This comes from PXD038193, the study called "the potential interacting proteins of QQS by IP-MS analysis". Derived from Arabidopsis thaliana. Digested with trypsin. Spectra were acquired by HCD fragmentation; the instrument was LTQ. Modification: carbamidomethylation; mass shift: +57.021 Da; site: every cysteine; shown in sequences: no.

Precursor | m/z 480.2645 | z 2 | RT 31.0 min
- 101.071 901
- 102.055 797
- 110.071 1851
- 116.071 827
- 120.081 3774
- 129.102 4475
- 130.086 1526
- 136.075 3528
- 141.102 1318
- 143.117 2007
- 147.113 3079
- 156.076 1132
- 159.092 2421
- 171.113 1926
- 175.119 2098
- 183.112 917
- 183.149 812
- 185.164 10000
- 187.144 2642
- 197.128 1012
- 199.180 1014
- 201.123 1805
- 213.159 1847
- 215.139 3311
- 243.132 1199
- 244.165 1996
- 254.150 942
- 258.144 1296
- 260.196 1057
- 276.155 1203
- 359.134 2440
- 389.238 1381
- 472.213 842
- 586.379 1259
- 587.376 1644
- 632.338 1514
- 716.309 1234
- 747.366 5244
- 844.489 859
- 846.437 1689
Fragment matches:
Imm-E: 102.055
y1-H2O+: 129.102
y1-NH3+: 130.086
y1+: 147.113
Imm-W: 159.092
a2+: 185.164
b2+: 213.159
y2-H2O+: 258.144
y2+: 276.155
int(DGW): 359.134
y3+: 389.238
y5+: 632.338
y6+: 747.366
y7+: 846.437
Peptide: LVDGWLEK
How sure: almost certain
Also possible: -
Modified residues: none
Molecular formula: C45H70N10O13
Theoretical neutral mass: 958.5124 Da
Precursor mass error: +2.1 ppm
Intensity explained: 48%
Cleavages seen: 6 of 7
Precursor neutral mass: 958.514 Da
Order not fixed by the main ion series: G4-W5